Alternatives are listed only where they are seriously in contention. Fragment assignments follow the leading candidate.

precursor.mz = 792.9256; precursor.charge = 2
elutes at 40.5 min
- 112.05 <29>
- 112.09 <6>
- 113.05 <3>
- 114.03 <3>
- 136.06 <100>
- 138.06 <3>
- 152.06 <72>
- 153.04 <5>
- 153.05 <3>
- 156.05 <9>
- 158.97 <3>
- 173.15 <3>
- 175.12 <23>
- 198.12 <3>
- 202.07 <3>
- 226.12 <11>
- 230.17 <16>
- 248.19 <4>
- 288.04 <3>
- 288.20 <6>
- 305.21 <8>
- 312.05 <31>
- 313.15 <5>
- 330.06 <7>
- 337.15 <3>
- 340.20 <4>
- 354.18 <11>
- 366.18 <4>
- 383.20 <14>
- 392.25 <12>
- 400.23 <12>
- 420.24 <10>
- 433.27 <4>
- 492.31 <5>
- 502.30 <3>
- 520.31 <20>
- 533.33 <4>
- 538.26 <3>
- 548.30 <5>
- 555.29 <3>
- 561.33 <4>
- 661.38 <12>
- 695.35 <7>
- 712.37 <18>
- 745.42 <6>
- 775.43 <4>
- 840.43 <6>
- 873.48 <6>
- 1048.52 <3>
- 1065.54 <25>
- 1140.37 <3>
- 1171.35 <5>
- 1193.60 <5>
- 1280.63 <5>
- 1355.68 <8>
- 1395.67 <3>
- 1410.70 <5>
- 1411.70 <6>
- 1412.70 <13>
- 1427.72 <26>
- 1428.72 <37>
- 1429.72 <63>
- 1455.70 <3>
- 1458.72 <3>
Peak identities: R-NH3 immonium = 112.09 | y1 = 175.12 | cleaved tag = 305.21 | QPS internal = 313.15 | QPQ internal = 354.18 | y3-NH3 = 383.20 | b1 = 392.25 | y3 = 400.23 | a2 = 492.31 | b2-H2O = 502.30 | b2 = 520.31 | PQQPS internal = 538.26 | y6-NH3 = 695.35 | y6 = 712.37 | b4 = 745.42 | y7 = 840.43 | b5 = 873.48 | y9-NH3 = 1048.52 | y9 = 1065.54 | y10 = 1193.60
Assignment: [TMTpro]-SQPQQPSQPQR
Certainty: 99%
Modified residues: a TMTpro tag on the N-terminus
Theoretical neutral mass: 1583.8341 Da
Precursor mass error: +1.6 ppm
Share of listed intensity explained: 26%
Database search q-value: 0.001
Taxon: Homo sapiens
Observed mass: 1583.837 Da

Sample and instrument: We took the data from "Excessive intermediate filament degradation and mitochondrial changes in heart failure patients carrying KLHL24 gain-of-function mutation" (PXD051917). The sample was sourced from Homo sapiens. The digestion used trypsin. The instrument was Orbitrap Exploris 480, and the fragmentation method was HCD.